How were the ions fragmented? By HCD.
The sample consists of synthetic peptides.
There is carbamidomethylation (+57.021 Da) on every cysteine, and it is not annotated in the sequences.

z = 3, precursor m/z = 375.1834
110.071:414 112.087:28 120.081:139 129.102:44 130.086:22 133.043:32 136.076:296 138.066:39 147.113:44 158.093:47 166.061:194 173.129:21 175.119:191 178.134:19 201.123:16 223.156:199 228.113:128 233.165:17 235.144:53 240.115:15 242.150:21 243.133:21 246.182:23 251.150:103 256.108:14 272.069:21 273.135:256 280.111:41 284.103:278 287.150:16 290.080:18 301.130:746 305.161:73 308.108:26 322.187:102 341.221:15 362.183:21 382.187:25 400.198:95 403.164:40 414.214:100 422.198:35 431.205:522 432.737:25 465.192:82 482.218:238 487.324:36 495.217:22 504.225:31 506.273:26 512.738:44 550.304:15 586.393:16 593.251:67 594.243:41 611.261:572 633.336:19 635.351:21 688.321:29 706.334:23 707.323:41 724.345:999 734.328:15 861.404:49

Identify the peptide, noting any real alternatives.
VYHIECFR - 99%

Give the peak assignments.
[(724.345, "y5"), (301.130, "internal YH"), (611.261, "y4"), (431.205, "y6^2+"), (110.071, "H immonium"), (136.076, "Y immonium"), (273.135, "internal YH-28"), (482.218, "y3"), (223.156, "internal HI-28"), (175.119, "y1"), (120.081, "F immonium"), (251.150, "internal HI"), (322.187, "y2"), (414.214, "internal YHI"), (400.198, "b3"), (465.192, "y3-17"), (305.161, "y2-17"), (593.251, "y4-18"), (235.144, "a2"), (861.404, "y6"), (158.093, "y1-17"), (512.738, "y7^2+"), (280.111, "internal CF-28"), (707.323, "y5-17"), (403.164, "internal IEC"), (422.198, "y6-18^2+"), (133.043, "C(cam) immonium"), (504.225, "y7-17^2+"), (112.087, "R-17 immonium"), (308.108, "internal CF"), (382.187, "b3-18"), (706.334, "y5-18"), (272.069, "internal EC-18"), (243.133, "internal IE"), (290.080, "internal EC")]

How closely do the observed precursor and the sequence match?
A theoretical m/z of 375.1833 puts the error at +0.3 ppm.